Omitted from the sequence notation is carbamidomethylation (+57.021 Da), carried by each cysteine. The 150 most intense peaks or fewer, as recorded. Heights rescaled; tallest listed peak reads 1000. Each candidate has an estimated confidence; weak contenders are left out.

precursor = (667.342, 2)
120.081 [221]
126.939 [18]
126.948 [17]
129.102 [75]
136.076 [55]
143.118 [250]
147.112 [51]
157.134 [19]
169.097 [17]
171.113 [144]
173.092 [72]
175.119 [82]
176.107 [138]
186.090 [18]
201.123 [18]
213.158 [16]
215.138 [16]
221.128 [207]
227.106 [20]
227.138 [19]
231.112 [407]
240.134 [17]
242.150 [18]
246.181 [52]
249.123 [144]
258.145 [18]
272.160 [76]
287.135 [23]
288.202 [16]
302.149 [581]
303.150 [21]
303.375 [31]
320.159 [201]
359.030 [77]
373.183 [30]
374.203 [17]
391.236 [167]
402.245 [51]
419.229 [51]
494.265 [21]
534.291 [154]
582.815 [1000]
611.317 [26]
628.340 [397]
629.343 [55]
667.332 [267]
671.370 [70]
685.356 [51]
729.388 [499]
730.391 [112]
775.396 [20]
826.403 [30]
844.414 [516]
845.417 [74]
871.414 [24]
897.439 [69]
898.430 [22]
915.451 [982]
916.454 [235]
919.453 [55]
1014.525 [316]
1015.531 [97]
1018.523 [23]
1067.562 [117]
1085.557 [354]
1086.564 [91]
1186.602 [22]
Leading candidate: FTAVADTPENLR (0.99)
Formula: C58H92N16O20
Theoretical neutral mass: 1332.6674 Da
Backbone bonds with an ion: 10 of 11
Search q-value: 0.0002
Protein match: LIM and SH3 domain protein 1 (Lasp1, A0A2B4SCB0)
Order not shown by the fragments: P8-E9
Assignments: immonium F at 120.08 | int. AV-CO at 143.12 | int. AV at 171.11 | int. TA at 173.09 | y1 at 175.12 | a2 at 221.13 | b2-H2O at 231.11 | int. AVA at 242.15 | b2 at 249.12 | int. TAV at 272.16 | y2 at 288.20 | b3-H2O at 302.15 | b3-H2O M+1 at 303.15 | b3 at 320.16 | a4 at 391.24 | y3 at 402.25 | b4 at 419.23 | y5-NH3 at 611.32 | y5 at 628.34 | y5 M+1 at 629.34 | y6 at 729.39 | y6 M+1 at 730.39 | y7-H2O at 826.40 | y7 at 844.41 | y7 M+1 at 845.42 | y8-H2O at 897.44 | y8-NH3 at 898.43 | y8 at 915.45 | y8 M+1 at 916.45 | y9 at 1014.53 | y9 M+1 at 1015.53 | y10 at 1085.56 | y10 M+1 at 1086.56 | y11 at 1186.60

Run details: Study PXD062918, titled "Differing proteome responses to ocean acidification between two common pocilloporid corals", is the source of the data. The sample under study is from Stylophora pistillata. Conditions of this sample: material: whole body tissue; treatment: seawater pCO2 ~940 ppm; time: 62 days; medium: seawater at 28 C; method: Q Exactive HF, label-free. Digestion protease: trypsin. Peptides were fragmented with HCD.